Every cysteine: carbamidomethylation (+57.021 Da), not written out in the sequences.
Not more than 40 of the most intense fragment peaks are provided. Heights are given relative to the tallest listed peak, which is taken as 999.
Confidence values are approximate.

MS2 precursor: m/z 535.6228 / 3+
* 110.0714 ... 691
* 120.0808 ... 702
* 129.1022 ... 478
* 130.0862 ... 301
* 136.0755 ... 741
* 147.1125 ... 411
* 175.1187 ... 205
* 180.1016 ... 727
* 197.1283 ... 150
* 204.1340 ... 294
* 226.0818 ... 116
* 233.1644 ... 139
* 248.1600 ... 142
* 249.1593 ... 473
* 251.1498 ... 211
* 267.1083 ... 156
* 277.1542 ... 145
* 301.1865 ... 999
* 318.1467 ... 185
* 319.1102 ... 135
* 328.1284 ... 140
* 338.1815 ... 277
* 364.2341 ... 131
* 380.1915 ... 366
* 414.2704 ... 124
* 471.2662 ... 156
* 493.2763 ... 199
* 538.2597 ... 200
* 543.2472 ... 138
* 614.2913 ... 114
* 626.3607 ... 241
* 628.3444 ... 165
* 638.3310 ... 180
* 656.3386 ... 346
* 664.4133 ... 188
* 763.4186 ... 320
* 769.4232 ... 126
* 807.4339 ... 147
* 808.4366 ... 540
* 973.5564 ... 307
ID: QNFLEPLHHLQTK (confidence 90%)
Modifications: none; Elemental formula: C73H113N21O20; Calculated mass: 1603.8471 Da; Measured neutral mass: 1603.847 Da; Stretches of unproven order: Q1-E5, P6-L7, H9-Q11
Fragment annotation:
* 110.0714 ... 691 "imm. H"
* 120.0808 ... 702 "imm. F"
* 129.1022 ... 478 "y1-H2O"
* 130.0862 ... 301 "y1-NH3"
* 136.0755 ... 741 "n/a"
* 147.1125 ... 411 "y1"
* 175.1187 ... 205 "n/a"
* 180.1016 ... 727 "y3-NH3^2"
* 197.1283 ... 150 "n/a"
* 204.1340 ... 294 "n/a"
* 226.0818 ... 116 "b2-NH3"
* 233.1644 ... 139 "n/a"
* 248.1600 ... 142 "y2"
* 249.1593 ... 473 "n/a"
* 251.1498 ... 211 "n/a"
* 267.1083 ... 156 "n/a"
* 277.1542 ... 145 "n/a"
* 301.1865 ... 999 "n/a"
* 318.1467 ... 185 "n/a"
* 319.1102 ... 135 "n/a"
* 328.1284 ... 140 "n/a"
* 338.1815 ... 277 "n/a"
* 364.2341 ... 131 "n/a"
* 380.1915 ... 366 "n/a"
* 414.2704 ... 124 "n/a"
* 471.2662 ... 156 "n/a"
* 493.2763 ... 199 "n/a"
* 538.2597 ... 200 "n/a"
* 543.2472 ... 138 "n/a"
* 614.2913 ... 114 "b5-H2O"
* 626.3607 ... 241 "y5"
* 628.3444 ... 165 "n/a"
* 638.3310 ... 180 "n/a"
* 656.3386 ... 346 "n/a"
* 664.4133 ... 188 "n/a"
* 763.4186 ... 320 "y6"
* 769.4232 ... 126 "n/a"
* 807.4339 ... 147 "n/a"
* 808.4366 ... 540 "n/a"
* 973.5564 ... 307 "y8"

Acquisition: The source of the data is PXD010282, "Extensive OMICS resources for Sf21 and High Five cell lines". Species listed for the study: Spodoptera frugiperda and Trichoplusia ni. Conditions of this sample: strain: Sf21; material: cells; extract: tryptic peptides, high pH reversed-phase prefractionated; method: MaxQuant Andromeda peak list, HCD FTMS. enzyme=trypsin. Processing: isotope clusters collapsed and converted to charge 1; other peaks left as measured.